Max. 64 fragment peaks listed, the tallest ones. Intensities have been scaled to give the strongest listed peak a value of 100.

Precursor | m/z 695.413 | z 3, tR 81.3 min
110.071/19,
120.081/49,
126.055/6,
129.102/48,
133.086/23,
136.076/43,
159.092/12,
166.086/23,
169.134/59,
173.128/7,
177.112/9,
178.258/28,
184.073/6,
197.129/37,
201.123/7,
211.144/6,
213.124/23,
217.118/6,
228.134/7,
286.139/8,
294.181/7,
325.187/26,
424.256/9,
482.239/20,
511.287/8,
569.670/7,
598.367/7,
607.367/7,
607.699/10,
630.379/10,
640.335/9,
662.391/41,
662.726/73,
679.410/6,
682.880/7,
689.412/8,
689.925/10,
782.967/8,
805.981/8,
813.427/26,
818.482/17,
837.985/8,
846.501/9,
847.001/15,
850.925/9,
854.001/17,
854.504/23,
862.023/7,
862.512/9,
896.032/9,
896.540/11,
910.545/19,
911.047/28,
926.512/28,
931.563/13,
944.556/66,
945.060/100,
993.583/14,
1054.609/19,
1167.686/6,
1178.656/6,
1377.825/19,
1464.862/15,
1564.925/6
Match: VPPVQVSPLIKLGRYSALF
Posterior probability: 99%
Calculated monoisotopic mass: 2083.2194 Da
Intensity explained: 59%
Cleavages seen: 11 of 18
From protein: ATP synthase F(0) complex subunit e, mitochondrial (ATP5ME, P56385)
Residues: 2-20
Species: Homo sapiens
Order not shown by the fragments: Q5-V6, P8-L9, G13-L18
Annotation:
- 120.08: imm F
- 136.08: imm Y
- 166.09: y1
- 169.13: a2
- 197.13: b2
- 294.18: b3
- 325.19: int PVQ
- 424.26: int PVQV
- 511.29: int PVQVS
- 662.39: y18+++
- 662.73: y18+++ isotope
- 689.41: y12++
- 813.43: y7
- 837.99: y15-NH3++
- 846.50: y15++
- 847.00: y15++ isotope
- 896.03: y16++
- 896.54: y16++ isotope
- 926.51: y8
- 944.56: y17++
- 945.06: y17++ isotope
- 1054.61: y9
- 1167.69: y10
- 1377.83: y12
- 1464.86: y13

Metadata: Biological source: Homo sapiens. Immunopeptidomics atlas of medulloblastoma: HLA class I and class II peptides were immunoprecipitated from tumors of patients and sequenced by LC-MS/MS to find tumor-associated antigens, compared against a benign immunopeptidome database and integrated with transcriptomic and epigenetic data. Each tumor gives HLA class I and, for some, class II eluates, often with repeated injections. Sample conditions: material: brain tumor tissue; clinical group: medulloblastoma; extract: HLA class II immunoprecipitation (Tü39 and L243). A protease was not used on the sample before the peptides were measured. The mass spectrometer used was Orbitrap Fusion Lumos, with HCD as the fragmentation method.